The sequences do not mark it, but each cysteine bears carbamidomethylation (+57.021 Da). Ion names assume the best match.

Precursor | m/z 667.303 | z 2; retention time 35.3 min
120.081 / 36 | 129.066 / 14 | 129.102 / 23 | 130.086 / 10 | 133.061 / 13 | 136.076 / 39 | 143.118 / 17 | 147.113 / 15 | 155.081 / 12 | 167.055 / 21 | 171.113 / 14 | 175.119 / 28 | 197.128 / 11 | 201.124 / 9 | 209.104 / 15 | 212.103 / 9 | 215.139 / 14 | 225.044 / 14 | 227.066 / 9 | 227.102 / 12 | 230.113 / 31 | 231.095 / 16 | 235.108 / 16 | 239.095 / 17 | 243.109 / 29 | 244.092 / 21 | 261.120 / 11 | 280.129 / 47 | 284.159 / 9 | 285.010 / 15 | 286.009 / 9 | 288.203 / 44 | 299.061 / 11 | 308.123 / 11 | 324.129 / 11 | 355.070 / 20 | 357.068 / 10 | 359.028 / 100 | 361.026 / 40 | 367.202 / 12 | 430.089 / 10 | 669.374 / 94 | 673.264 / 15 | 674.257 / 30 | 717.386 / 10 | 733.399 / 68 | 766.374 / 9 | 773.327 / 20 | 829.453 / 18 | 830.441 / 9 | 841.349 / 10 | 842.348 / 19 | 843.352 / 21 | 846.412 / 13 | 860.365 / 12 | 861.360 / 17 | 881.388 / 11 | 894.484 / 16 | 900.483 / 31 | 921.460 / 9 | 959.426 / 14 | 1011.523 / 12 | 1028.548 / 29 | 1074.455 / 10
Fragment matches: {"133.061": "y1+", "261.120": "y2+", "209.104": "b2+", "324.129": "b3+", "673.264": "b6+", "243.109": "y2-H2O+", "244.092": "y2-NH3+", "841.349": "b8-H2O+", "136.076": "imm(Y)"}
Putative peptide: HADYADVSLTQN (0.70)

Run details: Digestion of the proteins employed trypsin. Acquisition: HCD on Q Exactive Plus.